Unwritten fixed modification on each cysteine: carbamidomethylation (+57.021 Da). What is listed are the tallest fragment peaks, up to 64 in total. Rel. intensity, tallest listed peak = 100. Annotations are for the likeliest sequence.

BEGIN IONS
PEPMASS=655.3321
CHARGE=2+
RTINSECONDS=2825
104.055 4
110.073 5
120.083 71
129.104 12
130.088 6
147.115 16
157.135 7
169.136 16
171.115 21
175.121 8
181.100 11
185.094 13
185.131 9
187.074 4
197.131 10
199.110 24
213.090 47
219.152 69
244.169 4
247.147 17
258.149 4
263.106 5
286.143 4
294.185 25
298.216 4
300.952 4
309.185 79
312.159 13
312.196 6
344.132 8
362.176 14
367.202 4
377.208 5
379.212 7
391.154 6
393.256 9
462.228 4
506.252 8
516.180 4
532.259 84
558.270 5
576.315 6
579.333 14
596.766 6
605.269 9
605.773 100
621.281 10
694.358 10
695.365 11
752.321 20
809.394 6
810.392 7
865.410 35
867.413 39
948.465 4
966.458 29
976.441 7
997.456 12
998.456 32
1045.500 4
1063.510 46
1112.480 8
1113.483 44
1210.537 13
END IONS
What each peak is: 104.055: M immonium; 120.083: F immonium; 129.104: y1-H2O; 130.088: y1-NH3; 147.115: y1; 219.152: a2; 247.147: b2; 258.149: y2-H2O; 294.185: internal PTL-H2O; 312.196: internal PTL; 377.208: y3; 506.252: y4; 532.259: y9 2+; 558.270: internal PTLMD; 621.281: y5; 752.321: y6; 865.410: y7; 966.458: y8; 1045.500: y9-H2O; 1063.510: y9
Candidate: FVPTLMDETEK [high]
Mods: none | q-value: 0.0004 | Order not shown by the fragments: F1-V2, T9-E10

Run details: The sample: material: bacterial cells; medium: meat simulation medium; time: exponential growth phase. Proteins were cut into peptides with trypsin. MS2 spectra: HCD, acquired on Q Exactive HF-X.